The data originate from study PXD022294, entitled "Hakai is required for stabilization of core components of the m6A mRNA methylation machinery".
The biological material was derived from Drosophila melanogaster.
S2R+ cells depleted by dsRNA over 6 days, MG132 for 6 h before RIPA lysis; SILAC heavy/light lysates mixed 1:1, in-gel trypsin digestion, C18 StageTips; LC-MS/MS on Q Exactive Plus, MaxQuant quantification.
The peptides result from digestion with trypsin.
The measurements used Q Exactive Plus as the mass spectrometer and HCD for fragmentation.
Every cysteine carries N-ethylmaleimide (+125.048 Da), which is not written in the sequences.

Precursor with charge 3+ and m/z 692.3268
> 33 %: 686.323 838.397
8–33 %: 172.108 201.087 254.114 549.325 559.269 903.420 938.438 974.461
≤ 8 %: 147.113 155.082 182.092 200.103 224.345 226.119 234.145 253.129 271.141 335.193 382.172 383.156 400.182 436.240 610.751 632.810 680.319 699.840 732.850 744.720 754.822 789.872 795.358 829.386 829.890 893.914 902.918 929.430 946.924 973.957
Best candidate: QAAEPNAESENRNDLTTSK
Reliability: 99%
Modified residues: none
Formula: C82H135N27O36
Monoisotopic mass: 2073.9563 Da
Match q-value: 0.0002
Protein: Serine/threonine-protein phosphatase 4 regulatory subunit 2 (PPP4R2r, Q9W2U4)
Residues: 461-479
Precursor neutral mass: 2073.959 Da
Order not fixed by the main ion series: A7-E8, S9-D14
Annotated peaks: 147.113 (y1); 172.108 (a2); 182.092 (b2-H2O); 200.103 (b2); 201.087 (internal-AE); 234.145 (y2); 253.129 (b3-H2O); 254.114 (b3-NH3); 271.141 (b3); 335.193 (y3); 382.172 (b4-H2O); 383.156 (b4-NH3); 400.182 (b4); 436.240 (y4); 549.325 (y5); 632.810 (y11²⁺); 686.323 (parent-H2O³⁺); 732.850 (y13²⁺); 754.822 (b14-H2O²⁺); 789.872 (y14²⁺); 829.386 (y15-H2O²⁺); 829.890 (y15-NH3²⁺); 838.397 (y15²⁺); 893.914 (y16-H2O²⁺); 902.918 (y16²⁺); 929.430 (y17-H2O²⁺); 938.438 (y17²⁺); 973.957 (y18²⁺)